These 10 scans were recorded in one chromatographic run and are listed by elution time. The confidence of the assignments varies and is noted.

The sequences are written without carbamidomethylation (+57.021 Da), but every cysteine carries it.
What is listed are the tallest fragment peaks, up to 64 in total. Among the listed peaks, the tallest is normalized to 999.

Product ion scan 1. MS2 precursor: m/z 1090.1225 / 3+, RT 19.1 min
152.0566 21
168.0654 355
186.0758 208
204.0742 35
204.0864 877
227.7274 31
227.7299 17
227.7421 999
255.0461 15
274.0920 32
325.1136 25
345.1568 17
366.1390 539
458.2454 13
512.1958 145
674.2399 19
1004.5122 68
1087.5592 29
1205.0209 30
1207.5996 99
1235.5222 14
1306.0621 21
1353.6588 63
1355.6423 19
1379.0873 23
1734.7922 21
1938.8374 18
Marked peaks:
168.0654 → ox HexNAc-2H2O
186.0758 → ox HexNAc-H2O
204.0864 → ox HexNAc
345.1568 → b3
366.1390 → ox HexHexNAc
458.2454 → b4
512.1958 → ox HexHexNAcFuc
1004.5122 → Y0
1207.5996 → Y1
1353.6588 → Y1+Fuc
1734.7922 → Y4
Best match: NMVLQNGTK with an N-glycan of about 2264 Da, composition not settled
Confidence: 90%
Measured neutral mass: 3267.346 Da

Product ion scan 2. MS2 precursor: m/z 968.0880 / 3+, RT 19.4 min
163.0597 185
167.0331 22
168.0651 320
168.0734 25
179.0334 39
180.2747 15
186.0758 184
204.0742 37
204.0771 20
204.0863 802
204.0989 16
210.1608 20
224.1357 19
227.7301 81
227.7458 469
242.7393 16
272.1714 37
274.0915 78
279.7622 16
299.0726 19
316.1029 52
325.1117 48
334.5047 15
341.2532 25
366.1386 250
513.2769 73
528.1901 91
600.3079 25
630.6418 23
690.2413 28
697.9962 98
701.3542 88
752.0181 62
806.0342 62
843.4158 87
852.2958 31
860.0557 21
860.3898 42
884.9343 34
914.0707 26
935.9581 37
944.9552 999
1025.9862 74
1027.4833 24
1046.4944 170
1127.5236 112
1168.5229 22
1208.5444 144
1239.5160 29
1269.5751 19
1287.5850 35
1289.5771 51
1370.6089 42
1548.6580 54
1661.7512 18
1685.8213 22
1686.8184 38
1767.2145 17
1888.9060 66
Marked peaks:
168.0651 → ox HexNAc-2H2O
186.0758 → ox HexNAc-H2O
204.0863 → ox HexNAc
210.1608 → b2-18
272.1714 → y2
341.2532 → b3
366.1386 → ox HexHexNAc
513.2769 → y5
528.1901 → ox Hex2HexNAc
600.3079 → y6
697.9962 → Y2^3
701.3542 → y7
752.0181 → Y3^3
806.0342 → Y4^3
843.4158 → Y0^2
860.0557 → Y5^3
860.3898 → Y5^3 isotope
944.9552 → Y1^2
1027.4833 → y10
1046.4944 → Y2^2
1127.5236 → Y3^2
1168.5229 → y12-17
1208.5444 → Y4^2
1289.5771 → Y5^2
1685.8213 → Y0
1686.8184 → Y0 isotope
1888.9060 → Y1
Best match: KVICTGPN[Glycan:HexNAc2Hex5]DTSPGSPR
Confidence: 90%
Elemental formula: C115H192N24O60S | Precursor error: -0.3 ppm | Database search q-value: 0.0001 | Measured neutral mass: 2901.242 Da | Order not fixed by the main ion series: K1-I3, C4-G6, P7-D9, P12-S14, P15-R16

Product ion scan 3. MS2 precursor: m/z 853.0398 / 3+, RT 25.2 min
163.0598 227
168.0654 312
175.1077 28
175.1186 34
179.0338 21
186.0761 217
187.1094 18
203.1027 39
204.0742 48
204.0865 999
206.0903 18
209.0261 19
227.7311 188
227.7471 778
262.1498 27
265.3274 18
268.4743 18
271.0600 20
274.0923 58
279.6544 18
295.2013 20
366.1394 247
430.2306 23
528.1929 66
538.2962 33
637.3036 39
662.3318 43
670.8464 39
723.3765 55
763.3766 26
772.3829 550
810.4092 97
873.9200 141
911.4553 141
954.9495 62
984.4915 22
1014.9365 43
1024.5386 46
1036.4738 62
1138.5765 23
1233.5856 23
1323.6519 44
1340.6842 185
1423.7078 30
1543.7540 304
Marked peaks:
168.0654 → ox HexNAc-2H2O
175.1077 → a2
175.1186 → y1
186.0761 → ox HexNAc-H2O
203.1027 → b2
204.0865 → ox HexNAc
262.1498 → y2
366.1394 → ox HexHexNAc
430.2306 → b4
528.1929 → ox Hex2HexNAc
538.2962 → y4
670.8464 → Y0^2
723.3765 → y6
772.3829 → Y1^2
810.4092 → y7
873.9200 → Y2^2
911.4553 → y8
954.9495 → Y3^2
1024.5386 → y9
1138.5765 → y10
1340.6842 → Y0
1543.7540 → Y1
Best match: TTN[Glycan:HexNAc2Hex5]LTSGQYLSR
Confidence: 90%
Elemental formula: C102H169N19O56 | Precursor error: +0.6 ppm | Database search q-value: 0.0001 | Measured neutral mass: 2556.098 Da | Order not fixed by the main ion series: G7-Q8, Y9-L10

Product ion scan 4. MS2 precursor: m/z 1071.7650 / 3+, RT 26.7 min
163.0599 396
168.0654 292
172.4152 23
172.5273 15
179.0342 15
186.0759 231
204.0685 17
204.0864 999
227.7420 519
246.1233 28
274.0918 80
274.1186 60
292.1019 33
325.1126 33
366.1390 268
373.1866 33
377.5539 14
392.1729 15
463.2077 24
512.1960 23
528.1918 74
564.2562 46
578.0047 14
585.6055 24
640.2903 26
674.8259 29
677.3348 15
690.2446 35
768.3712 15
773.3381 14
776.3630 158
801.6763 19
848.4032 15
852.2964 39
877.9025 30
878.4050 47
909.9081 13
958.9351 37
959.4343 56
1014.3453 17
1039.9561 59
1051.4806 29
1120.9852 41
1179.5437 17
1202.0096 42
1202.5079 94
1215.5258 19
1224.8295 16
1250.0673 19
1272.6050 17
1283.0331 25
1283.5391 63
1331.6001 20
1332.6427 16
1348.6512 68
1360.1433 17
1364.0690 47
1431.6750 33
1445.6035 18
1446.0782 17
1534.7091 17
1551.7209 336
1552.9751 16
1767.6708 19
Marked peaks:
168.0654 → ox HexNAc-2H2O
186.0759 → ox HexNAc-H2O
204.0864 → ox HexNAc
246.1233 → a2
274.1186 → b2
366.1390 → ox HexHexNAc
373.1866 → b3
392.1729 → y3
463.2077 → y4
528.1918 → ox Hex2HexNAc
564.2562 → y5
585.6055 → Y2^3
674.8259 → Y0^2
677.3348 → y6
768.3712 → b7-17
776.3630 → Y1^2
848.4032 → y8
877.9025 → Y2^2
878.4050 → Y2^2 isotope
958.9351 → Y3^2
959.4343 → y9-17
1039.9561 → Y4^2
1120.9852 → Y5^2
1348.6512 → Y0
1551.7209 → Y1
Best match: SWVQGNLTACGR, glycosylated (about 1865 Da of glycan, composition uncertain)
Confidence: 90%
Measured neutral mass: 3212.273 Da

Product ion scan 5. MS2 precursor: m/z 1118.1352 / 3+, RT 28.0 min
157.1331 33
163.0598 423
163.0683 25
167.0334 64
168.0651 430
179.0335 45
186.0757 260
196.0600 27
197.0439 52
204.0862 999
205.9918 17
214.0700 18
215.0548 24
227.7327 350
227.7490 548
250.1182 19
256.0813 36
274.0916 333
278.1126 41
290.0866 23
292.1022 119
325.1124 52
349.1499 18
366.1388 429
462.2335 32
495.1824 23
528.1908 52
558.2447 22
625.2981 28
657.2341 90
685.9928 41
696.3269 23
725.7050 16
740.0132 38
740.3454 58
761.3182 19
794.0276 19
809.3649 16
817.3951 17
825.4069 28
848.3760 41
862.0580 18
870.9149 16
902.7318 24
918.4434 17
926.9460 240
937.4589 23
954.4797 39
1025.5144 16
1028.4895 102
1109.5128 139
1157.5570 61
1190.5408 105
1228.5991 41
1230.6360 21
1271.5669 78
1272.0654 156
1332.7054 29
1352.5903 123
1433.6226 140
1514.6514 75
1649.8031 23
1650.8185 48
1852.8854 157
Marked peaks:
157.1331 → a2
168.0651 → ox HexNAc-2H2O
186.0757 → ox HexNAc-H2O
204.0862 → ox HexNAc
250.1182 → internal YN-28
278.1126 → internal YN
349.1499 → internal NYA
366.1388 → ox HexHexNAc
462.2335 → b4
528.1908 → ox Hex2HexNAc
558.2447 → y4
625.2981 → b5
685.9928 → Y2^3
696.3269 → b6
740.0132 → Y3^3
740.3454 → Y3^3 isotope
794.0276 → Y4^3
825.4069 → Y0^2
926.9460 → Y1^2
937.4589 → y8-17
954.4797 → y8
1025.5144 → y9
1028.4895 → Y2^2
1109.5128 → Y3^2
1190.5408 → Y4^2
1271.5669 → Y5^2
1272.0654 → Y5^2 isotope
1649.8031 → Y0
1852.8854 → Y1
Best match: ALYNYAPISVHCNK, glycosylated (about 1703 Da of glycan, composition uncertain)
Confidence: 90%
Measured neutral mass: 3351.384 Da

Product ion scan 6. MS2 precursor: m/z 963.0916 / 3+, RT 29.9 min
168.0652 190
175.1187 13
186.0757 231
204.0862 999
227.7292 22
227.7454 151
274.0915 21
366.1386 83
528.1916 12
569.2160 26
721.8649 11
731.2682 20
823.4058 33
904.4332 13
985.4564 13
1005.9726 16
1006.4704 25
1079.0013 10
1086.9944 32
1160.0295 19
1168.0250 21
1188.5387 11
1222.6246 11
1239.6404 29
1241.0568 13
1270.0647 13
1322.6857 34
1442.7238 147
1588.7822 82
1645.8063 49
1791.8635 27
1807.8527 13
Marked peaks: none
Best match: none found
Measured neutral mass: 2886.253 Da

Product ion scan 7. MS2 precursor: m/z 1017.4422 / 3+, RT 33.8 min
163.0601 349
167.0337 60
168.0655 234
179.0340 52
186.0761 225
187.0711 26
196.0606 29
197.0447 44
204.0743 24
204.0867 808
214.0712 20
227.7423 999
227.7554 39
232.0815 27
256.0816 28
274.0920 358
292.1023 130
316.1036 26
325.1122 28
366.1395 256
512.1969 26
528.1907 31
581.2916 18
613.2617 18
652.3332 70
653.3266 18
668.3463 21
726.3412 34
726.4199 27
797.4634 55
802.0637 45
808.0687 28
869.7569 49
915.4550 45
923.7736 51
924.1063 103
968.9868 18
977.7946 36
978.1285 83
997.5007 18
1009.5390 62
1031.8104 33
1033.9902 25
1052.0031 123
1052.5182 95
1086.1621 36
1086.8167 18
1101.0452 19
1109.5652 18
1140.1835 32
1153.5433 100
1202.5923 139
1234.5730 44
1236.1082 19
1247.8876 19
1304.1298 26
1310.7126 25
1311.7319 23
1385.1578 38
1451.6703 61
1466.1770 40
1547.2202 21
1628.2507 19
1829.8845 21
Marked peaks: none
Best match: no peptide assigned
Measured neutral mass: 3049.305 Da

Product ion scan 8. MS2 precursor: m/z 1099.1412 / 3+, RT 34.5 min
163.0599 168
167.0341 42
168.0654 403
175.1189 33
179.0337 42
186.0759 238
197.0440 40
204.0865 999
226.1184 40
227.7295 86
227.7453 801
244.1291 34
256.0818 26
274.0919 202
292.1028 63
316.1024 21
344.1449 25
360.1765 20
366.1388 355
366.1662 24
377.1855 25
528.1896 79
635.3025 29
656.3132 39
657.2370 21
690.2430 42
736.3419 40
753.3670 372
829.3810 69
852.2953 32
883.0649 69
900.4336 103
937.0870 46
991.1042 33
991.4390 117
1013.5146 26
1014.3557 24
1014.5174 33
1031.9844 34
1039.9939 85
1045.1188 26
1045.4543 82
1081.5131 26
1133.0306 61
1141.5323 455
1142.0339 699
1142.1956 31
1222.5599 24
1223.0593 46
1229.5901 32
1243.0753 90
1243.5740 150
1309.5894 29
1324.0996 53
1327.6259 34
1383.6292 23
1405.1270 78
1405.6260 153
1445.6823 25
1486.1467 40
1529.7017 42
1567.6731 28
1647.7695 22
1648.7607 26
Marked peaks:
168.0654 → ox HexNAc-2H2O
175.1189 → y1
186.0759 → ox HexNAc-H2O
204.0865 → ox HexNAc
244.1291 → internal DK
344.1449 → b3
366.1388 → ox HexHexNAc
377.1855 → y6^2
528.1896 → ox Hex2HexNAc
635.3025 → b5
656.3132 → y5
736.3419 → b6
753.3670 → y6
883.0649 → Y3^3
900.4336 → y7
937.0870 → Y4^3
991.1042 → Y5^3
1013.5146 → y8
1014.5174 → y8 isotope
1039.9939 → Y0^2
1141.5323 → Y1^2
1142.0339 → Y1^2 isotope
1229.5901 → y10
1243.0753 → Y2^2
1243.5740 → Y2^2 isotope
1309.5894 → b11-17
1324.0996 → Y3^2
1405.1270 → Y4^2
1405.6260 → Y4^2 isotope
1486.1467 → Y5^2
Best match: LDDKYTNESLFPGYNFR plus an N-glycan near 1216 Da; its composition is open
Confidence: 90%
Measured neutral mass: 3294.402 Da

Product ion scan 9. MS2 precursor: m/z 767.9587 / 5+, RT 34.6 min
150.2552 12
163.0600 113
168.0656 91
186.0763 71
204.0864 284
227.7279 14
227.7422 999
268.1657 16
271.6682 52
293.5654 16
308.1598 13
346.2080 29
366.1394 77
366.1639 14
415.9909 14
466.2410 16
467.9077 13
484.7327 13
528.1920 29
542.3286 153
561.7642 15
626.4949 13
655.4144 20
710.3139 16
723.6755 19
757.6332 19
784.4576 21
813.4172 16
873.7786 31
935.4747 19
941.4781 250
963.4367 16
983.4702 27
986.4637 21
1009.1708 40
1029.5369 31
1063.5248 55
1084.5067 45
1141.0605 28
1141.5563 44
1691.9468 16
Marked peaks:
168.0656 → ox HexNAc-2H2O
186.0763 → ox HexNAc-H2O
204.0864 → ox HexNAc
268.1657 → internal PVA
271.6682 → y5^2
346.2080 → y3
366.1394 → ox HexHexNAc
466.2410 → b5
484.7327 → b9-18^2
528.1920 → ox Hex2HexNAc
542.3286 → y5
655.4144 → y6
710.3139 → b7
784.4576 → y7
873.7786 → Y0^3
941.4781 → Y1^3
986.4637 → b9
1009.1708 → Y2^3
Best match: GSALHEDIYVLHDN[Glycan:HexNAc2Hex5]GTLEIPVAQK
Confidence: 90%
Elemental formula: C162H259N33O73 | Precursor error: +0.1 ppm | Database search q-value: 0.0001 | Measured neutral mass: 3834.757 Da | Order not fixed by the main ion series: G1-H5, E6-D7, I8-Y9, V10-L17, P20-V21, A22-K24

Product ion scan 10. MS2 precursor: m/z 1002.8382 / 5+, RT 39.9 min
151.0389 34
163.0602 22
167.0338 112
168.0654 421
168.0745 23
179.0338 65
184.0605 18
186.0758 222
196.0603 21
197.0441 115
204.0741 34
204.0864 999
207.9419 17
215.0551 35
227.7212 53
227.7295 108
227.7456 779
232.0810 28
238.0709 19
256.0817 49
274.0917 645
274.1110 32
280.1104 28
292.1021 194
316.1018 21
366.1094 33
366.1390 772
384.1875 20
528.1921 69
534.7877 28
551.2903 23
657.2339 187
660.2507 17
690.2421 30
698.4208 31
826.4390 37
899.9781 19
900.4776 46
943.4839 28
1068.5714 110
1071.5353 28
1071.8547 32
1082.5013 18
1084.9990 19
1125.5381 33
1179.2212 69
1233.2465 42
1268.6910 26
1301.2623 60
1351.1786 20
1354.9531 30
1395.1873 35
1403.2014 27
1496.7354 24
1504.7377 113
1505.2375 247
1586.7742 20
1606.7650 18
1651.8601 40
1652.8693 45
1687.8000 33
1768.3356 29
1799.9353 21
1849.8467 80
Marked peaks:
168.0654 → ox HexNAc-2H2O
186.0758 → ox HexNAc-H2O
204.0864 → ox HexNAc
274.0917 → ox NeuAc-H2O
280.1104 → a2
292.1021 → ox NeuAc
366.1390 → ox HexHexNAc
384.1875 → internal PSAQ
528.1921 → ox Hex2HexNAc
534.7877 → y10^2
551.2903 → y16^3
657.2339 → ox HexHexNAcNeuAc
698.4208 → y6
826.4390 → y16^2
899.9781 → y17^2
900.4776 → y8
943.4839 → y18^2
1068.5714 → y10
1179.2212 → Y4^3
1233.2465 → Y5^3
1268.6910 → y12
1403.2014 → Y0^2
1504.7377 → Y1^2
1505.2375 → Y1^2 isotope
1651.8601 → y16
1652.8693 → y16 isotope
1768.3356 → Y4^2
Best match: CFANTVN[Glycan:HexNAc4Hex5NeuAc2]LSFPSAQSLPASDTHLTVK
Confidence: 90%
Elemental formula: C207H329N39O101S | Precursor error: +0.4 ppm | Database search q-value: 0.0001 | Measured neutral mass: 5009.155 Da | Order not fixed by the main ion series: C1-L8, P11-Q14, S15-L16, P17-A18, S19-D20, T21-K26

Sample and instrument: Enzyme used for proteolysis: trypsin. Fragmentation was carried out by HCD.